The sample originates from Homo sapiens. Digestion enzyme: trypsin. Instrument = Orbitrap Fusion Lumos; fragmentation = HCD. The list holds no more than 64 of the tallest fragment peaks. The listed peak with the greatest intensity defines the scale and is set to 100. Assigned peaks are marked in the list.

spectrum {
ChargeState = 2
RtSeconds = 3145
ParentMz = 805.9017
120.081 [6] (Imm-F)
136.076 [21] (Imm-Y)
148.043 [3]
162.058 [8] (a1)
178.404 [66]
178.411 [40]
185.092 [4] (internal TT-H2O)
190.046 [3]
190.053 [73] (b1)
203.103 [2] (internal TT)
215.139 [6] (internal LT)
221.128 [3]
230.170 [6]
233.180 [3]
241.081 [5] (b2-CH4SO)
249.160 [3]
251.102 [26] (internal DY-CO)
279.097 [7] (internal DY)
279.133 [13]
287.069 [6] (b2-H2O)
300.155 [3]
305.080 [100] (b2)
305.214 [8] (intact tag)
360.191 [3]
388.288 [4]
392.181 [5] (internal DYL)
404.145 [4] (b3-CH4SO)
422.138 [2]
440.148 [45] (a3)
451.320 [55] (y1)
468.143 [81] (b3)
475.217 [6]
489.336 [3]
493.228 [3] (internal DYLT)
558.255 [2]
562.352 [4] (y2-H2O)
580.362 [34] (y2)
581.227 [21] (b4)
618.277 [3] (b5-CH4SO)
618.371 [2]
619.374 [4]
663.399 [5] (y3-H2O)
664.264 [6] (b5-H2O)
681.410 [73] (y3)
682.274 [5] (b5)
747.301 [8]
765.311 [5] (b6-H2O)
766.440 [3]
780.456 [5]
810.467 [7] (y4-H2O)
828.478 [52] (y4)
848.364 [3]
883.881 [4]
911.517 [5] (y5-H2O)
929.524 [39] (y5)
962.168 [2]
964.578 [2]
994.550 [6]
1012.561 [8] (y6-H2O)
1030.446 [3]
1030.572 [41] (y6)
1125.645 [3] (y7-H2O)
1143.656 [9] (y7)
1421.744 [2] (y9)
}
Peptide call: [+42.0106]-M[+15.9949]DYLTTFTEK[+304.2071], probability 99%
Molecular formula: C66[13C]7H112N12[15N]2O24S
Calculated monoisotopic mass: 1609.7870 Da
Matched intensity: 79%
Bonds covered: 9 of 9
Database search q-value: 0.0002
Protein: Isoform 2 of Oxidation resistance protein 1 (OXR1, Q8N573-2)
Protein positions: 1-10
Species: Homo sapiens
Observed mass: 1609.789 Da
Order not fixed by the main ion series: none